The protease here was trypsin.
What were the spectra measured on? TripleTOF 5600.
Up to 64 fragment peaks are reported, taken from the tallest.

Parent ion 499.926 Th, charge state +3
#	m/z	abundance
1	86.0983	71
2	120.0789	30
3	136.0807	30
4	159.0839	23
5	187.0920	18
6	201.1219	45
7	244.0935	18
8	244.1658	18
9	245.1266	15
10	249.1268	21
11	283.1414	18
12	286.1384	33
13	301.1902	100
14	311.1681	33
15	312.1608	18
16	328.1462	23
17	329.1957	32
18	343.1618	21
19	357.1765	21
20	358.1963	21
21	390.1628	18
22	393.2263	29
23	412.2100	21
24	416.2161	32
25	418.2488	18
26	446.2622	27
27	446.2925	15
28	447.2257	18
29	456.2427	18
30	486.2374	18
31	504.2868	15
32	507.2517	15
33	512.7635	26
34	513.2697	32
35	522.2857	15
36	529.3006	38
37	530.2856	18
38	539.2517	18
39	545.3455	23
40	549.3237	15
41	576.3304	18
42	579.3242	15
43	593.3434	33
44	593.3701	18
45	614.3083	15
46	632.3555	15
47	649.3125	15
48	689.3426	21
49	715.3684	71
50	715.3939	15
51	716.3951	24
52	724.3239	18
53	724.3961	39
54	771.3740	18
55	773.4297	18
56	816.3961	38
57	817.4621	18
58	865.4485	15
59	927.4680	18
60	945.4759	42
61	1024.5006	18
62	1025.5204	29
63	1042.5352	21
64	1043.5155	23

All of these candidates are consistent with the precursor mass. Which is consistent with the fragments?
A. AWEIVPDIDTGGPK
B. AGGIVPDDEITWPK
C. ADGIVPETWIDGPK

Choice C, ADGIVPETWIDGPK.

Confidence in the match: very strong
Labelled peaks: {"86.0983": "imm L/I", "244.0935": "b(3)", "244.1658": "y(2)", "301.1902": "y(3)", "357.1765": "b(4)", "358.1963": "y(6)++", "416.2161": "y(4)", "456.2427": "b(5)", "512.7635": "y(9)-H2O++", "513.2697": "y(9)-H2O++ 13C", "529.3006": "y(5)", "715.3684": "y(6)", "927.4680": "y(8)-H2O", "945.4759": "y(8)", "1024.5006": "y(9)-H2O", "1042.5352": "y(9)"}